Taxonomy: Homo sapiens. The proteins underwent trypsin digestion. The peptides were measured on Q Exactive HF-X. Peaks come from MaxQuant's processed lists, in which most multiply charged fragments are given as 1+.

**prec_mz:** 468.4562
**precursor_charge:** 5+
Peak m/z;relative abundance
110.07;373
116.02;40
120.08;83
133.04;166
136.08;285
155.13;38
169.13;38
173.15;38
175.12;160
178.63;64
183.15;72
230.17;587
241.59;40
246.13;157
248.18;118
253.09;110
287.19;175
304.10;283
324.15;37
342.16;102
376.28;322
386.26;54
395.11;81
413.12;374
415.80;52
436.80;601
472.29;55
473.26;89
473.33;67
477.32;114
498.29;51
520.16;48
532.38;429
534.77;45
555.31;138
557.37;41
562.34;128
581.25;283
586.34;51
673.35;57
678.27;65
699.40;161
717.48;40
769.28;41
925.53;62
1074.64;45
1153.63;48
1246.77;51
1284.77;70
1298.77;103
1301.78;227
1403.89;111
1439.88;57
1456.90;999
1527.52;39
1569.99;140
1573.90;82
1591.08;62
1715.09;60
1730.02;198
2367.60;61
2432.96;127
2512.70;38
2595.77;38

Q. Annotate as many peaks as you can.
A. 110.07 (Imm-H), 133.04 (Imm-C(cam)), 175.12 (y1), 230.17 (cleaved tag), 253.09 (b2), 395.11 (b3-H2O), 413.12 (b3), 532.38 (y2), 769.28 (b6), 1246.77 (y7), 1439.88 (y9-NH3), 1456.90 (y9), 1569.99 (y10), 1730.02 (y11)

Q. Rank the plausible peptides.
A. HDC[Carbamidomethyl]PVC[Carbamidomethyl]LPLK[TMT6plex]NAGDK[TMT6plex]R (99%)